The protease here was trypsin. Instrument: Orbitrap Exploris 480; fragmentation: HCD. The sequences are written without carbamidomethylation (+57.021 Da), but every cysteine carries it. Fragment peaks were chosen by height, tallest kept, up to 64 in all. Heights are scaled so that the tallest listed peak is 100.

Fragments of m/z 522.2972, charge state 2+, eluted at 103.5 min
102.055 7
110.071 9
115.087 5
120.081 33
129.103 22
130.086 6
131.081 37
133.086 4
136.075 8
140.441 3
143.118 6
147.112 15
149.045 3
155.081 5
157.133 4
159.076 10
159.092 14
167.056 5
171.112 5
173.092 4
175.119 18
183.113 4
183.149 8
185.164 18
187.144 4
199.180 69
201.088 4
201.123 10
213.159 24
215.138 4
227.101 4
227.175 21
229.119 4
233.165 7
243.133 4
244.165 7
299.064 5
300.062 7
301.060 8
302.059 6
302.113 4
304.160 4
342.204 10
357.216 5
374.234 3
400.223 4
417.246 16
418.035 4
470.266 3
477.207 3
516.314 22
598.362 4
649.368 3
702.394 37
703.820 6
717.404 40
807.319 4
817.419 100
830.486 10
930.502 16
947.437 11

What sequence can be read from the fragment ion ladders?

Neutral precursor mass: 1042.580 Da, from m/z 522.2972 at charge 2+.

Reading from the C-terminal end, the y series starts at water plus a proton (19.018):
y1 175.119: +156.101 = R
y2 304.160: +129.041 = E
y3 417.246: +113.086 = L/I
y4 516.314: +99.068 = V
y5 702.394: +186.080 = W
y6 817.419: +115.025 = D
y7 930.502: +113.083 = L/I
Delta mass, final y ion to intact peptide (MH+): 113.09 = L/I

b-ion series, N-terminus onward, starting at 1.007 (a proton):
b2 227.175: +226.168 = a gap consistent with L/I + L/I
b3 342.204: +115.029 = D

We match the spectrum to LLDWVIER, calculated mass 1042.581 Da. The ladders do not distinguish L from I.

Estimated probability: 0.99
Matched peaks:
- y1, 175.119
- y2, 304.160
- y3, 417.246
- y4, 516.314
- y5, 702.394
- y6, 817.419
- y7, 930.502
- b2, 227.175
- b3, 342.204
- y3-NH3, 400.223
- a2, 199.180
- int. VI-CO, 185.164
- int. LD-CO, 201.123
- int. VI, 213.159
- int. IE-CO, 215.138
- int. LD, 229.119
- int. IE, 243.133
- int. DW, 302.113
- imm. E, 102.055
- imm. W, 159.092